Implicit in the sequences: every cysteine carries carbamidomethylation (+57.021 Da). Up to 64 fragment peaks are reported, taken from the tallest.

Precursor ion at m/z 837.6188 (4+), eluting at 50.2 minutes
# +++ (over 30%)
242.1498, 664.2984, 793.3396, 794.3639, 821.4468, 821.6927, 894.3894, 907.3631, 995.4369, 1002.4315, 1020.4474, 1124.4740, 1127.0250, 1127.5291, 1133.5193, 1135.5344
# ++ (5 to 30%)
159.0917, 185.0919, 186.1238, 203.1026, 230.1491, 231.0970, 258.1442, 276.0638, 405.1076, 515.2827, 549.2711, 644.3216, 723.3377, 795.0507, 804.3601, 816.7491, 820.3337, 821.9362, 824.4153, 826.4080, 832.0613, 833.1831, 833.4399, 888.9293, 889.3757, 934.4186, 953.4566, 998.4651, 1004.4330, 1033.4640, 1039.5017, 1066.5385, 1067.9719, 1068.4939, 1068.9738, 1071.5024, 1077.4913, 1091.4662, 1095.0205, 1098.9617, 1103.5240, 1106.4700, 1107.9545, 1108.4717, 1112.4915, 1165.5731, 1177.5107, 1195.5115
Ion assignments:
159.0917 immonium W
185.0919 TT-H2O internal
186.1238 GK internal
203.1026 TT internal
230.1491 b(2)+
231.0970 ET internal
258.1442 y(2)-H2O+
276.0638 CD internal
405.1076 CDE internal
549.2711 y(4)+
664.2984 y(5)+
793.3396 y(6)+
820.3337 b(6)+
824.4153 b(14)++
888.9293 b(15)++
894.3894 y(7)+
907.3631 b(7)+
995.4369 y(8)+
1002.4315 b(8)-H2O+
1020.4474 b(8)+
1033.4640 b(17)++
1067.9719 b(18)-H2O++
1098.9617 y(19)-H2O++
1106.4700 y(9)-H2O+
1112.4915 b(19)++
1124.4740 y(9)+
1133.5193 b(9)+
1177.5107 y(10)-H2O+
1195.5115 y(10)+
Proposed peptide: TKCDEWSIISEGKIECESAETTEDCIEK (0.99)
Molecular formula: C137H219N35O56S3; Calculated monoisotopic mass: 3346.4527 Da; Precursor error: -2.0 ppm; Explained intensity: 51%; Order taken from the database: T1-K2, C3-W6, S10-I14, C16-E17, C25-K28

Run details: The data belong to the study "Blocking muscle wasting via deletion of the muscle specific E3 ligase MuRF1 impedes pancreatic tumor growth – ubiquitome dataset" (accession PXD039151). Species of origin: Mus musculus. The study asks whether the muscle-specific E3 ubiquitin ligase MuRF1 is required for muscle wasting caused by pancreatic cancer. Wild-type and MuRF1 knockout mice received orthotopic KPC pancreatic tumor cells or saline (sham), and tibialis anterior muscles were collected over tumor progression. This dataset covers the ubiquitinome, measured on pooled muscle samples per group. Recorded for this sample: material: tibialis anterior muscle (pooled); extract: diGly (K-ε-GG) ubiquitin remnant peptide enrichment. Proteolysis: trypsin. Fragmentation was carried out by HCD, with Orbitrap Fusion Lumos as the instrument.